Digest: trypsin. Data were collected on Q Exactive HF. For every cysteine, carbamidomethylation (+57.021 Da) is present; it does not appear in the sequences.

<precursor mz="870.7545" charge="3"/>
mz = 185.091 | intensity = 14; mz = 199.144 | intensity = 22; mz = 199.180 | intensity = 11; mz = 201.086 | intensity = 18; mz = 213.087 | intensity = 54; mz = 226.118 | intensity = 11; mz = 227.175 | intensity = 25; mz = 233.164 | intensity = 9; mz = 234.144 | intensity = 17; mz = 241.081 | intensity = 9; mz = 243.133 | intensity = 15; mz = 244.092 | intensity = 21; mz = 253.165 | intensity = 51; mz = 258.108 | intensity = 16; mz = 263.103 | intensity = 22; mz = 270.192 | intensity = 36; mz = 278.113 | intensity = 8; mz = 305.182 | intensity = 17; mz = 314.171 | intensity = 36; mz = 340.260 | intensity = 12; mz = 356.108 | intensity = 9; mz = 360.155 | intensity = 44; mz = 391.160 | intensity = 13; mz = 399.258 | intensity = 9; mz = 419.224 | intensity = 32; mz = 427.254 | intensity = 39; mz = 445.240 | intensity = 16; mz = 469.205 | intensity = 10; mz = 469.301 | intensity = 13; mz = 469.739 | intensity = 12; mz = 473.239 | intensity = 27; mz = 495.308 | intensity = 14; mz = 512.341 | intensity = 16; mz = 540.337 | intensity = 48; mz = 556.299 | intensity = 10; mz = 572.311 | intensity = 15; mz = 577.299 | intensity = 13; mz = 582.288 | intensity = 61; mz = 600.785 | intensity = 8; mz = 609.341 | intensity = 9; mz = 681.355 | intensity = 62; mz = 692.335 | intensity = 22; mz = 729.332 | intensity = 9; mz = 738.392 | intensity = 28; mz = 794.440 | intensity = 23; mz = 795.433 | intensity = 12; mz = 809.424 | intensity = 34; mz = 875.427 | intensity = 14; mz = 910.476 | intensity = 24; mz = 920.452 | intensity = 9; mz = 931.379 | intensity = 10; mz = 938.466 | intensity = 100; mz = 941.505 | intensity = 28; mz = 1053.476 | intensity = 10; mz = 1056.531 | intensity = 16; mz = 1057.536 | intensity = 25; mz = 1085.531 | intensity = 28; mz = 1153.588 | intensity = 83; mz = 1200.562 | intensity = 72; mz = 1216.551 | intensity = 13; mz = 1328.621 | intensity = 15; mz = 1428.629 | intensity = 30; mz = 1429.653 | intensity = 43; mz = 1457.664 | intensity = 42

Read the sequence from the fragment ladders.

A precursor at m/z 870.7545 with charge 3+ means a neutral mass of 2609.242 Da.

y series read C-terminus first; origin at water plus a proton (19.018):
y2 234.144: +215.126 = a gap that may be K + S (this step gives no order)
y3 305.182: +71.038 = A
y4 419.224: +114.042 = N
y5 582.288: +163.064 = Y
y6 681.355: +99.067 = V
y7 794.440: +113.085 = L/I
y8 941.505: +147.065 = F
y9 1056.531: +115.026 = D
y10 1153.588: +97.057 = P
From the last y ion up to MH+: 1456.66 = residues not identified by this step

Reading from the N-terminal end, the b series starts at a proton (1.007):
b2 270.192: +269.185 = a gap that may be L/I + R (this step gives no order)
b4 495.308: +225.116 = a gap that may be P + Q (this step gives no order)
b5 609.341: +114.033 = N
b6 738.392: +129.051 = E
b7 809.424: +71.032 = A
b8 938.466: +129.042 = E
b9 1085.531: +147.065 = F
b10 1200.562: +115.031 = D
b11 1328.621: +128.059 = Q
b12 1457.664: +129.043 = E

Reading, N- to C-terminus: [269.185 Da][225.116 Da]NEAEFDQEPDFLVYNA[215.126 Da] (unresolved stretches are given as masses). L stands for leucine or isoleucine, which have the same mass.

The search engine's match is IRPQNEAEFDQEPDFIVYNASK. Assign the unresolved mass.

Gap 269.185 -> IR (269.185)
Gap 225.116 -> PQ (225.111)
Gap 215.126 -> SK (215.127)
Peptide mass: 2609.240 Da (calculated).

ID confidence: 99%
Assignments: 185.091 -> internal PD-CO, 201.086 -> internal EA, 213.087 -> internal PD, 226.118 -> internal PQ, 234.144 -> y(2), 244.092 -> internal NE, 253.165 -> b(2)-NH3, 258.108 -> internal QE, 263.103 -> internal FD, 270.192 -> b(2), 278.113 -> internal YN, 305.182 -> y(3), 360.155 -> internal PDF, 391.160 -> internal FDQ, 419.224 -> y(4), 469.205 -> internal PQNE, 469.739 -> b(8) 2+, 473.239 -> internal PDFI, 495.308 -> b(4), 572.311 -> internal PDFIV, 577.299 -> y(10) 2+, 582.288 -> y(5), 600.785 -> b(10) 2+, 609.341 -> b(5), 681.355 -> y(6), 729.332 -> b(12) 2+, 738.392 -> b(6), 794.440 -> y(7), 809.424 -> b(7), 910.476 -> a(8), 920.452 -> b(8)-H2O, 938.466 -> b(8), 941.505 -> y(8), 1056.531 -> y(9), 1057.536 -> a(9), 1085.531 -> b(9), 1153.588 -> y(10), 1200.562 -> b(10), 1328.621 -> b(11), 1457.664 -> b(12)